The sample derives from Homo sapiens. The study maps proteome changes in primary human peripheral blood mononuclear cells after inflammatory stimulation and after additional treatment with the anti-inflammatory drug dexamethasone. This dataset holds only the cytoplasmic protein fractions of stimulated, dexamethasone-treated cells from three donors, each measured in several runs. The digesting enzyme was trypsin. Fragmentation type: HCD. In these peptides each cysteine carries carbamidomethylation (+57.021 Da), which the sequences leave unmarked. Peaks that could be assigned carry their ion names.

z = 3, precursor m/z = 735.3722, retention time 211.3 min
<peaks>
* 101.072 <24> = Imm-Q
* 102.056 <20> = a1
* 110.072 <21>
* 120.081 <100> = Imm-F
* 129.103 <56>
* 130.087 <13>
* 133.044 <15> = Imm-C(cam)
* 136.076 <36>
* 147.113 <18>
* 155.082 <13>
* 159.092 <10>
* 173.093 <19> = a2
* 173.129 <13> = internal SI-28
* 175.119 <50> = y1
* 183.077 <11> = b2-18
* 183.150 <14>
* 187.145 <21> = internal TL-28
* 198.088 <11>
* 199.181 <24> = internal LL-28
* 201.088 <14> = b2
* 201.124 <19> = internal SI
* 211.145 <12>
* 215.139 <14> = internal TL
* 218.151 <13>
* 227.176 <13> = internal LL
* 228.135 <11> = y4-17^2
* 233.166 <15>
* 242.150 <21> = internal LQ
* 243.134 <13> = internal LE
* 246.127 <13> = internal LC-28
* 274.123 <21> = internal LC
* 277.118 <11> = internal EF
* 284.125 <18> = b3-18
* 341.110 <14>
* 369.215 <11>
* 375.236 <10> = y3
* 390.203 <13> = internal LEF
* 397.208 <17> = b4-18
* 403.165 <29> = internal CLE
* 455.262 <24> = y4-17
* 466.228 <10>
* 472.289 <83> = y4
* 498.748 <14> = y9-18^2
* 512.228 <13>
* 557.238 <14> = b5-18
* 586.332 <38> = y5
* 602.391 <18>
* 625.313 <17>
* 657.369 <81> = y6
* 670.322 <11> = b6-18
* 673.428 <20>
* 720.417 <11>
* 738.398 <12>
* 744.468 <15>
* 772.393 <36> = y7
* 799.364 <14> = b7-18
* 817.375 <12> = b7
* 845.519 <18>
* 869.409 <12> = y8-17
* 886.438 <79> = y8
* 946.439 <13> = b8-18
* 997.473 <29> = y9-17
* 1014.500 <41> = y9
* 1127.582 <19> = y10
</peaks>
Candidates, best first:
1) EATLCLEFLLQNDANPSIR, confident
Mass error: +0.2 ppm
Bond coverage: 11 of 18
Source protein: Serine/threonine-protein phosphatase 6 regulatory ankyrin repeat subunit B (ANKRD44, Q8N8A2)
Neutral mass: 2203.095 Da
Likely co-fragmented peptide: VM[Oxidation]HQIISKYPLLNTVETLTAAGTLIAK (4+, m/z 736.16): y1 147.113, y2 218.151, b4 512.228, y6 602.391, b5 625.313, y7 673.428, b6 738.398, y8 744.468